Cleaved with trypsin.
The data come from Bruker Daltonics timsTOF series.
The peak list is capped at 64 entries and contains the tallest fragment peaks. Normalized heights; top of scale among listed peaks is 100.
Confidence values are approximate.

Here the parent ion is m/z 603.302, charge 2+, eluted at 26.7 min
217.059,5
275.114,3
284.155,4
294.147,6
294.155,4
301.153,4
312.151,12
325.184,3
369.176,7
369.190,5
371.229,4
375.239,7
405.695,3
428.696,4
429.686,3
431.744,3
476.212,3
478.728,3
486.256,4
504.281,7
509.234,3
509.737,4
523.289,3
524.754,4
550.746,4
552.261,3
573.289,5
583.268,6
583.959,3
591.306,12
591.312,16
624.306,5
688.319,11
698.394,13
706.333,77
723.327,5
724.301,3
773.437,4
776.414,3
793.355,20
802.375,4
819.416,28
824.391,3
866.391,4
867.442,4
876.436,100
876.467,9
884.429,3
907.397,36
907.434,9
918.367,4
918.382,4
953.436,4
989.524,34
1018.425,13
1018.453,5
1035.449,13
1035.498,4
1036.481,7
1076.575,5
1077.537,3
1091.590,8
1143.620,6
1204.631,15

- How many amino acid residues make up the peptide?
  It contains 11 residues.

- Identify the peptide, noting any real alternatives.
  ESLGLDSESIR
Reliability: 0.99
Alternative assignments: -

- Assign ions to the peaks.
  312.151 b3-H2O+, 369.176 b4-H2O+, 371.229 internal SLGL, 375.239 y3+, 486.256 y9-H2O++, 504.281 y4+, 573.289 y5-H2O+, 591.312 y5+, 688.319 y6-H2O+, 706.333 y6+, 819.416 y7+, 876.436 y8+, 989.524 y9+, 1076.575 y10+

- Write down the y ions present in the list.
  y3, y4, y5, y6, y7, y8, y9 and y10.

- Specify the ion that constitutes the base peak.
  m/z 876.436 corresponds to y8+, i.e. the last 8 residues (GLDSESIR), charge 1+.

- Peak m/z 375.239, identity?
  m/z 375.239 = y3+; the last 3 residues (SIR), charge 1+.